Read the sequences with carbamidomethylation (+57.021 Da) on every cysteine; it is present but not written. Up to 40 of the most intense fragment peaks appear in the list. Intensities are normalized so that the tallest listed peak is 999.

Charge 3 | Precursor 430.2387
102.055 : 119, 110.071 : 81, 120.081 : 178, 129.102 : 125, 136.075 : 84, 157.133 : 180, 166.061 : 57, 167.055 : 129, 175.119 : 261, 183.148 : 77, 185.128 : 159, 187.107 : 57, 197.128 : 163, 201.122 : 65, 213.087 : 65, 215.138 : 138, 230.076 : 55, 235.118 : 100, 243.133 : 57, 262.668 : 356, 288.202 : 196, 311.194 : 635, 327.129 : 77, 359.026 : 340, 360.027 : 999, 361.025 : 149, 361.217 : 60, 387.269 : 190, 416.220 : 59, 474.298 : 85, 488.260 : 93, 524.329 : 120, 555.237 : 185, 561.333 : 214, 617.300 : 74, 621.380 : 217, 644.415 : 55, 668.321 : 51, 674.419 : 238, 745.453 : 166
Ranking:
- LPDNLDPHVLR	99%
Chemical formula: C57H93N17O17
Calculated mass: 1287.6935 Da
Mass error: +0.6 ppm
Intensity explained: 36%
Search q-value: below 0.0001
Organism: Marchantia polymorpha
Neutral mass: 1287.694 Da
Peaks accounted for:
immonium H	110.07
y1	175.12
a2	183.15
y4++	262.67
y2	288.20
y5++	311.19
internal PDN	327.13
y3	387.27
y4	524.33
internal PDNLD	555.24
y5	621.38
b6	668.32

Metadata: The specimen is from Marchantia polymorpha. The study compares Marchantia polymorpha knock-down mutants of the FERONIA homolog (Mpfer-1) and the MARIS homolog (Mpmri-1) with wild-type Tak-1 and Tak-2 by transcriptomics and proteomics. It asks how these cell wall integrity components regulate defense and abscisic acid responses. Conditions of this sample: run type: fraction series; material: thallus with rhizoids; pooled conditions: Tak-1, Tak-2, Mpfer-1, Mpmri-1; extract: strong cation exchange fractionation; fraction: SCX fraction 8. The sample was digested using trypsin. Recorded with HCD fragmentation (instrument: Q Exactive Plus).